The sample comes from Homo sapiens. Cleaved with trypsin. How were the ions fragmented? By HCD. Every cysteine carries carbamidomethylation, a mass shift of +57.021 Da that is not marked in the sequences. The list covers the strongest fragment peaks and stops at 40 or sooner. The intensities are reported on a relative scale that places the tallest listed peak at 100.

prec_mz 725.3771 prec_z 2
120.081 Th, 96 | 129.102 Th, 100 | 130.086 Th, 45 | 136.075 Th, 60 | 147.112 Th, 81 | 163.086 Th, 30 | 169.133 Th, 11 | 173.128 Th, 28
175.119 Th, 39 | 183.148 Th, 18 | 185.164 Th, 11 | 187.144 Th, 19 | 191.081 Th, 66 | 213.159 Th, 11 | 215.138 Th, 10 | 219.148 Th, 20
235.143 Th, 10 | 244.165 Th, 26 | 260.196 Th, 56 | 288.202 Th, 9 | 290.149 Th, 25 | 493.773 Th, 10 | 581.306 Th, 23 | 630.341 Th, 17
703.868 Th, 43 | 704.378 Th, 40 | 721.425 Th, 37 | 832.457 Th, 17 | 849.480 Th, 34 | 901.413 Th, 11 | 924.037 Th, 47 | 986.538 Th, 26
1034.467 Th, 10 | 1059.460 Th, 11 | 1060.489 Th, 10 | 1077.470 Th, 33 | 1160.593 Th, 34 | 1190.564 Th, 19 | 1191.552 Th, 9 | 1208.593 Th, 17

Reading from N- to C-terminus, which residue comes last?
That is lysine (K).

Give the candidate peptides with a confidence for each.
[Carbamyl]-FVSSHQGFSGILK
Reliability: 99%

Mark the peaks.
| m/z | ion |
|---|---|
| 129.102 | y(1)-H2O |
| 120.081 | imm F |
| 147.112 | y(1) |
| 191.081 | b(1) |
| 260.196 | y(2) |
| 130.086 | y(1)-NH3 |
| 721.425 | y(7) |
| 1160.593 | y(11) |
| 849.480 | y(8) |
| 1077.470 | b(10) |
| 163.086 | a(1) |
| 986.538 | y(9) |
| 290.149 | b(2) |
| 1190.564 | b(11) |
| 832.457 | y(8)-NH3 |
| 630.341 | y(12)++ |
| 1059.460 | b(10)-H2O |
| 493.773 | y(9)++ |

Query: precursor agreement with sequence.
The m/z calculates to 725.3779, so the error is -1.1 ppm.

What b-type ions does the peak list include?
b1, b2, b10 and b11.

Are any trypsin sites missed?
Count: 0.

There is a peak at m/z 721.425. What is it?
Peak at m/z 721.425, assigned y(7): the last 7 residues (GFSGILK), charge 1+.